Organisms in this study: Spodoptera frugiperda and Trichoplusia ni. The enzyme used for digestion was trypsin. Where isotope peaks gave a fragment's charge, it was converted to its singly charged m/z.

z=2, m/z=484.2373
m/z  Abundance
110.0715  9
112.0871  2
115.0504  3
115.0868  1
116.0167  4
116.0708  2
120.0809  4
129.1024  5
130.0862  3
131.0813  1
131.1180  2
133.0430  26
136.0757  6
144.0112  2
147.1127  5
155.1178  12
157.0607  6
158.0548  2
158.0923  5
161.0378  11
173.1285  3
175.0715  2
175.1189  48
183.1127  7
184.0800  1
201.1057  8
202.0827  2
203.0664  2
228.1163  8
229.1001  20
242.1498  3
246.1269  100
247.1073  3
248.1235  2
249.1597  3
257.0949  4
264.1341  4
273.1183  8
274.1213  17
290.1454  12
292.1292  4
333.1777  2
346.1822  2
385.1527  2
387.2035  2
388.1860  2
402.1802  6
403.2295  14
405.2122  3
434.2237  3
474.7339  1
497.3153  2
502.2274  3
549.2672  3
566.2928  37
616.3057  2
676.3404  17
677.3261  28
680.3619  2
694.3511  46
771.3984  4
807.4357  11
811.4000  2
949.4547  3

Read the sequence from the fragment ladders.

A precursor at m/z 484.2373 with charge 2+ means a neutral mass of 966.460 Da.

y-ion series, C-terminus onward, starting at 19.018 (water plus a proton):
y1 175.1189: +156.1011 = R
y2 290.1454: +115.0265 = D
y3 403.2295: +113.0841 = L/I
y4 566.2928: +163.0633 = Y
y5 694.3511: +128.0583 = Q
y6 807.4357: +113.0846 = L/I
Remaining mass between the last y ion and MH+: 160.03 = C(+57.02)

b ions read from the N-terminal end; the starting point is a proton (1.007):
b2 274.1213: +273.1140 = a mass that would fit C(+57.02) + L/I, or S + W
b3 402.1802: +128.0589 = Q

Peptide matched to the spectrum: C(cam)LQYLDR, computed mass 966.459 Da. The ladders do not distinguish L from I.

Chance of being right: 99%
Fragment assignments: 112.0871 imm(R-NH3), 133.0430 a1, 136.0757 imm(Y), 158.0923 y1-NH3, 175.1189 y1, 242.1498 int. LQ, 246.1269 a2, 264.1341 int. QY-CO, 273.1183 y2-NH3, 274.1213 b2, 290.1454 y2, 292.1292 int. QY, 385.1527 b3-NH3, 402.1802 b3, 403.2295 y3, 405.2122 int. LQY, 549.2672 y4-NH3, 566.2928 y4, 676.3404 y5-H2O, 677.3261 y5-NH3, 694.3511 y5, 807.4357 y6